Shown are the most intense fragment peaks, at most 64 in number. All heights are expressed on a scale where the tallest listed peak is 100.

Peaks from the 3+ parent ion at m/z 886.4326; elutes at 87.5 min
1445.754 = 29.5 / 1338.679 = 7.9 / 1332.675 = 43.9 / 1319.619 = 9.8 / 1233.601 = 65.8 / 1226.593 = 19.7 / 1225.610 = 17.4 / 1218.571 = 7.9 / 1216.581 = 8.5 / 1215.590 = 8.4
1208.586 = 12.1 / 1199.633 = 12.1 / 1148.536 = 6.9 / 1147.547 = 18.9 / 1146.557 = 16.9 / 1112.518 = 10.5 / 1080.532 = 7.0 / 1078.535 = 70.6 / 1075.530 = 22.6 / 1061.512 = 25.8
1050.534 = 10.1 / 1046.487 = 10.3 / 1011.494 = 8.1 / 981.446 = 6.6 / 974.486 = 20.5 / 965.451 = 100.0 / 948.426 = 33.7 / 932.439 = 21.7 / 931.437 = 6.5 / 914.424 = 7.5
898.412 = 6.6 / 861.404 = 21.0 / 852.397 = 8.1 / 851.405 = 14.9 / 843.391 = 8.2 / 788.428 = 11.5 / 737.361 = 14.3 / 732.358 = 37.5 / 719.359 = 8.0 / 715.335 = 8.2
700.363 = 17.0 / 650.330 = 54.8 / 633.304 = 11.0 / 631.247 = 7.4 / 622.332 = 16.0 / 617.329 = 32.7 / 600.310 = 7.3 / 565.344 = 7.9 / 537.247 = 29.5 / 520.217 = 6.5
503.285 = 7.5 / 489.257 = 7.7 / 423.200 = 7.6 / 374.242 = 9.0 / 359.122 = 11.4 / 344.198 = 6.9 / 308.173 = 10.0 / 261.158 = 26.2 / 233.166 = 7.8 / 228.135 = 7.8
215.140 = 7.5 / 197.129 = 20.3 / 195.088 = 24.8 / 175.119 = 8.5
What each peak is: 261.16 y2, 374.24 y3, 503.29 y4, 617.33 y5, 732.36 y6, 861.40 y7, 932.44 y8, 1046.49 y9, 1218.57 y11, 1319.62 y12, 195.09 b2, 308.17 b3, 423.20 b4, 537.25 b5, 650.33 b6, 737.36 b7, 851.41 b8, 965.45 b9, 1078.54 b10, 1225.61 b11, 1338.68 b12, 600.31 y5-NH3, 715.34 y6-NH3, 843.39 y7-H2O, 914.42 y8-H2O, 520.22 b5-NH3, 633.30 b6-NH3, 719.36 b7-H2O, 948.43 b9-NH3, 1061.51 b10-NH3, 1208.59 b11-NH3, 622.33 a6, 1050.53 a10, 197.13 int LT-H2O, 215.14 int LT, 228.14 int NI, 359.12 int EN(deam)N
Call: GHLDNISNNLFLTATNAEN(deam)NELNK
Match probability: 95%
Mods: deamidation on N19 | Formula: C112H177N33O42 | Calculated mass: 2656.2729 Da | Precursor mass error: +1.2 ppm | Intensity explained: 65% | From protein: aconitate hydratase (g.37025, A0A1B6G2I2) | Protein positions: 381-404 | Order not fixed by the main ion series: G1-H2, A14-T15, N23-K24

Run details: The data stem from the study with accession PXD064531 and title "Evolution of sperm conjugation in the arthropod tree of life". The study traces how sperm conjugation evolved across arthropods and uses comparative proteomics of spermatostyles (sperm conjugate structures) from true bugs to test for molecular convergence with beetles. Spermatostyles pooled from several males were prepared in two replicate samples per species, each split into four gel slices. Experimental condition: organism: Cuerna striata; material: spermatostyles (pooled from several males); extract: SDS-PAGE gel slice, in-gel tryptic digest; fraction: gel slice 2. Cleavage enzyme: trypsin. The peptides were measured on Orbitrap Fusion Lumos.